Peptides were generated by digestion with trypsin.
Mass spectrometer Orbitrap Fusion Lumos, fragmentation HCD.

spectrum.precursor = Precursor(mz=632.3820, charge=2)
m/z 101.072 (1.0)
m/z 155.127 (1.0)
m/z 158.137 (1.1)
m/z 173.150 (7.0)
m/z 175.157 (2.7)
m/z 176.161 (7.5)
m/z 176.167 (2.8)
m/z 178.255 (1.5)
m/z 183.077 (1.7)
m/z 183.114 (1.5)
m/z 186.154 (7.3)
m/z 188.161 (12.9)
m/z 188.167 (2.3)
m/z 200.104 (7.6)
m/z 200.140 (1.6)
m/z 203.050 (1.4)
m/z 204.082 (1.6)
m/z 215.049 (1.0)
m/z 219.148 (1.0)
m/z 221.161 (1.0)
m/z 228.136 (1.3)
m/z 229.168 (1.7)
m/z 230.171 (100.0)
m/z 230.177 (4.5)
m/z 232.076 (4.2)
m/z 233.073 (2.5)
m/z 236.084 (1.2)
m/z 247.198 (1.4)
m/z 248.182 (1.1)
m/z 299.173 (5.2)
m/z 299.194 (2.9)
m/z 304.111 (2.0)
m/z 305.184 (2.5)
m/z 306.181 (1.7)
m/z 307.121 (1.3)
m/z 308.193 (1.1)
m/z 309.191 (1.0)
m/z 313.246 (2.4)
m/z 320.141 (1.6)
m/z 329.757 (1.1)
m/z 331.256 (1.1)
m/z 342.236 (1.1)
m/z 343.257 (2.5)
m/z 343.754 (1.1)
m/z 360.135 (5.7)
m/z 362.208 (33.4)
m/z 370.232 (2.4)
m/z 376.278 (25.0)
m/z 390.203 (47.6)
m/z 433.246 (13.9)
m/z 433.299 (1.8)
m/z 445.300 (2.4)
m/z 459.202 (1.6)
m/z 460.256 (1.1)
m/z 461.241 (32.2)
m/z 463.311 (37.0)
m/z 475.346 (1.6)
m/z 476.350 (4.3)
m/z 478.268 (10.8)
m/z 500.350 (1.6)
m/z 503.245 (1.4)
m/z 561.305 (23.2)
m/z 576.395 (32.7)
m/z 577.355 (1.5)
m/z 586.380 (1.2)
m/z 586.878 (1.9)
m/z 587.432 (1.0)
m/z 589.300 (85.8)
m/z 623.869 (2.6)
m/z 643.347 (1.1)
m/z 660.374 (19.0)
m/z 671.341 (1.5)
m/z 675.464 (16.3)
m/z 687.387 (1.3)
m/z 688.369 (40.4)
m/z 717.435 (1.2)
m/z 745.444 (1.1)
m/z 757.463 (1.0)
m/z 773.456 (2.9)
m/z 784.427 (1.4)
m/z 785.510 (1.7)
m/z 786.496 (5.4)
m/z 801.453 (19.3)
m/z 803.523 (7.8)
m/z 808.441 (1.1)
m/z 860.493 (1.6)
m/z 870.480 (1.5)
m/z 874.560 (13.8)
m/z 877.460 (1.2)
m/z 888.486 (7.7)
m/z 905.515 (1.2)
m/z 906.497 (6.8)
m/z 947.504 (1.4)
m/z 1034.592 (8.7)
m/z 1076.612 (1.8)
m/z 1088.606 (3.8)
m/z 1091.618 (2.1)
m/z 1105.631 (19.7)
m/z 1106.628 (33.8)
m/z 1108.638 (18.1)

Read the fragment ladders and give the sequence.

Charge 2+ and m/z 632.3820 put the neutral mass of the precursor at 1262.749 Da.

y ions: C-terminus first, starting mass water plus a proton (19.018):
y1 376.278: +357.260 = K(+229.16)
y2 463.311: +87.033 = S
y3 576.395: +113.084 = L/I
y4 675.464: +99.069 = V
y5 803.523: +128.059 = Q
y6 874.560: +71.037 = A
The whole peptide (MH+) lies 389.20 above the last y ion, matching C(+57.02) with the terminal +229.16

For the b series, read from the N-terminus and start from a proton (1.007):
b1 390.203: +389.196 = C(+57.02) with the terminal +229.16
b2 461.241: +71.038 = A
b3 589.300: +128.059 = Q
b4 688.369: +99.069 = V
b5 801.453: +113.084 = L/I
b6 888.486: +87.033 = S
Spacing between the final b ion and MH+ minus water: 357.26 = K(+229.16)

The matched peptide is [TMT6plex]-C[Carbamidomethyl]AQVLSK[TMT6plex], calculated mass 1262.742 Da. Note that the steps do not separate L from I.

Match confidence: confident
Identified fragments: 101.072 imm(Q); 200.104 int AQ; 200.140 int QV-CO; 228.136 int QV; 230.171 tag ion; 299.173 int AQV; 362.208 a1; 376.278 y1; 390.203 b1; 433.246 a2; 445.300 y2-H2O; 461.241 b2; 463.311 y2; 561.305 a3; 576.395 y3; 589.300 b3; 623.869 precursor-NH3++; 660.374 a4; 671.341 b4-NH3; 675.464 y4; 688.369 b4; 773.456 a5; 784.427 b5-NH3; 785.510 y5-H2O; 786.496 y5-NH3; 801.453 b5; 803.523 y5; 860.493 a6; 870.480 b6-H2O; 874.560 y6; 888.486 b6